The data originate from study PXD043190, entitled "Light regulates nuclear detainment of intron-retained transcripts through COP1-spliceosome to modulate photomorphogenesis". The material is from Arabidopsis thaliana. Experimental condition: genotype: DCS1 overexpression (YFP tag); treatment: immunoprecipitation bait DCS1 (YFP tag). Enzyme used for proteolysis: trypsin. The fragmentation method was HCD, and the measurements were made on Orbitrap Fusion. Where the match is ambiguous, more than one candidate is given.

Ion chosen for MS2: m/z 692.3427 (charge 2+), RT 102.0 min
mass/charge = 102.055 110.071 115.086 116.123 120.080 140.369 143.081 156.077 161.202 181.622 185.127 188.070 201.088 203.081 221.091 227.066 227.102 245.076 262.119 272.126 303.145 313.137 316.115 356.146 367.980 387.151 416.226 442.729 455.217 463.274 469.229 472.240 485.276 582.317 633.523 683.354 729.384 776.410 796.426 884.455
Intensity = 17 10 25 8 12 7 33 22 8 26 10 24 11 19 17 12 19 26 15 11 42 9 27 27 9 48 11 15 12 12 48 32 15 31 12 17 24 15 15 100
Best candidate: AAEDLPEELIFH
Match probability: 0.99
Not ruled out: none in contention
Molecular formula: C63H94N14O21
Monoisotopic mass: 1382.6718 Da
Mass error: -0.7 ppm
Share of listed intensity explained: 60%
Bond coverage: 7 of 11
Observed mass: 1382.671 Da
Peak assignments:
- 102.06: immonium E
- 110.07: immonium H
- 115.09: a2
- 120.08: immonium F
- 143.08: b2
- 156.08: y1
- 272.13: b3
- 303.15: y2
- 316.12: int(AED)
- 356.15: int(PEE)
- 387.15: b4
- 416.23: y3
- 442.73: y7++
- 455.22: int(EDLP)
- 469.23: int(LPEE)
- 582.32: int(PEELI)
- 729.38: int(PEELIF)
- 884.46: y7